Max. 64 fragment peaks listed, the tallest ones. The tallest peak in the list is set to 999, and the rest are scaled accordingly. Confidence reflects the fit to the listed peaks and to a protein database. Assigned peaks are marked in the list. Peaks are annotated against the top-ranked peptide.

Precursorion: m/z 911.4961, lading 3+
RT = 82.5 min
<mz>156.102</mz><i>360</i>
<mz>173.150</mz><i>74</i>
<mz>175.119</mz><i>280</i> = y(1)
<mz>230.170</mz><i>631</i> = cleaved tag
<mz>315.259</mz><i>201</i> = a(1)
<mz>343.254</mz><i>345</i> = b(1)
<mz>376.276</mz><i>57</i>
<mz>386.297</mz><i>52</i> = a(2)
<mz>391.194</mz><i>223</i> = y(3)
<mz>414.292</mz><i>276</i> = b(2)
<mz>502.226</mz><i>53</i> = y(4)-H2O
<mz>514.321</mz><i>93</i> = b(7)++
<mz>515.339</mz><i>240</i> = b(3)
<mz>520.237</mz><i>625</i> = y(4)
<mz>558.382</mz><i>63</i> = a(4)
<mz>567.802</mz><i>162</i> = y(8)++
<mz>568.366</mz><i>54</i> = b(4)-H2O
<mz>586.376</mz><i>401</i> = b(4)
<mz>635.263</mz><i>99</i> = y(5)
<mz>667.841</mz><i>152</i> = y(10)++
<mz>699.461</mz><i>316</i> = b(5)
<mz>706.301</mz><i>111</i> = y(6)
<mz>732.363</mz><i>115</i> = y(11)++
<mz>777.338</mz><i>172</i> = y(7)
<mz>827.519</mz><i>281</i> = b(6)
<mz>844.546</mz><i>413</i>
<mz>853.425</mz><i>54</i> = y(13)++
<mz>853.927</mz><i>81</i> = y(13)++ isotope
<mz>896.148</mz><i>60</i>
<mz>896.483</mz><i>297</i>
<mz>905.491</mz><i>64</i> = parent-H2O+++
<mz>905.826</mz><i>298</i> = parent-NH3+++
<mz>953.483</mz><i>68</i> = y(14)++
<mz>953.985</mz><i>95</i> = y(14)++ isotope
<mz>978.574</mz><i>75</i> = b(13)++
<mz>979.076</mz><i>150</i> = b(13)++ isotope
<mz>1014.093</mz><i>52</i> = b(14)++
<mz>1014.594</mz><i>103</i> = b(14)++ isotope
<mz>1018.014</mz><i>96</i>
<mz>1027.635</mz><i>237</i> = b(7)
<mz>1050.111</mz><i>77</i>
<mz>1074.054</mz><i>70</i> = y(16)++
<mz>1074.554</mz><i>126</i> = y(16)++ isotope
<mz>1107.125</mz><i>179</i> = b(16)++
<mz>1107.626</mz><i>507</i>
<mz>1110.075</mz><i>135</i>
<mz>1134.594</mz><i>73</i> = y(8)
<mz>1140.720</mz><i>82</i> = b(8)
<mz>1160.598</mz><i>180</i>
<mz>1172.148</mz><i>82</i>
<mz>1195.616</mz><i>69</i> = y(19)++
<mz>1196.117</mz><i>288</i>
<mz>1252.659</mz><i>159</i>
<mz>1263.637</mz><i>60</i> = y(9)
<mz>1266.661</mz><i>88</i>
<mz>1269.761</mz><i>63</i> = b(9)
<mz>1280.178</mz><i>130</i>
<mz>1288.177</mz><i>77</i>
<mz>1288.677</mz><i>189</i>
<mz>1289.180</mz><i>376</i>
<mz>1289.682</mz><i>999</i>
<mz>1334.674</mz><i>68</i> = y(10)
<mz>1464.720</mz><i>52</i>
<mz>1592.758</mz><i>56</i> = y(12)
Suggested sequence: (tmt)-LATALQK(lac)LEEAEK(tmt)AADESER
Est. probability: 75%
Competing matches: none of these [25%]
Precursor neutral mass: 2731.466 Da

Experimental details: In terms of species, the sample is from Mus musculus. Recorded for this sample: strain: C57BL/6J; material: quadriceps muscle; extract: TiO2 phosphopeptide enrichment (acetyl-lysine flow-through); sex: male; mixed groups: young, aged, aged + Corylin, pooled reference. The peptides come from proteins digested with trypsin. Instrument of acquisition: Orbitrap Fusion Lumos.